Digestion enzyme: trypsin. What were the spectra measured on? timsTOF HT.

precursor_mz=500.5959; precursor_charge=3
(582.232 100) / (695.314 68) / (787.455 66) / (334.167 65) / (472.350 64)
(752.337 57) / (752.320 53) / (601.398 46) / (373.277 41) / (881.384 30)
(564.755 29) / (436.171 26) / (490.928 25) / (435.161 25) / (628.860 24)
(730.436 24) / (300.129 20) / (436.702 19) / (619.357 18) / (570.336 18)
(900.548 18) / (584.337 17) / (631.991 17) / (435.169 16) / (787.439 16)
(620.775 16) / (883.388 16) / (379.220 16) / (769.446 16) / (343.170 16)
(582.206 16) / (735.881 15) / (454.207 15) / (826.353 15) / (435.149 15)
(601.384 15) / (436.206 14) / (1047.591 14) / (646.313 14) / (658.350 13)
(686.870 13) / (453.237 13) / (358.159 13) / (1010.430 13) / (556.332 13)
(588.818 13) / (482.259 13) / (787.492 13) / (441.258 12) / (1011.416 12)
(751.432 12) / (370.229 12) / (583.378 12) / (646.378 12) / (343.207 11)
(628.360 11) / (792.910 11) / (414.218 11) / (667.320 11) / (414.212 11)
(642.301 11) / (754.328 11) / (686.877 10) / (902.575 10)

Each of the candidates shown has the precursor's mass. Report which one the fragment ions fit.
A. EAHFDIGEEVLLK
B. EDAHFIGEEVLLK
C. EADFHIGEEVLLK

Candidate B: EDAHFIGEEVLLK. How many b and y ions does each candidate match? 6 for A, 8 for B and 6 for C.

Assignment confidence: very high, 99%
Peak labels: internal EEV at 358.159 | y3 at 373.277 | b4-H2O at 435.161 | y4 at 472.350 | b5-H2O at 582.232 | y5-H2O at 583.378 | y5 at 601.398 | y11-H2O++ at 619.357 | y11++ at 628.360 | b6-H2O at 695.314 | y6 at 730.436 | b7-H2O at 752.337 | y7-H2O at 769.446 | y7 at 787.455 | b8-H2O at 881.384 | y8 at 900.548 | b9-H2O at 1010.430 | y9 at 1047.591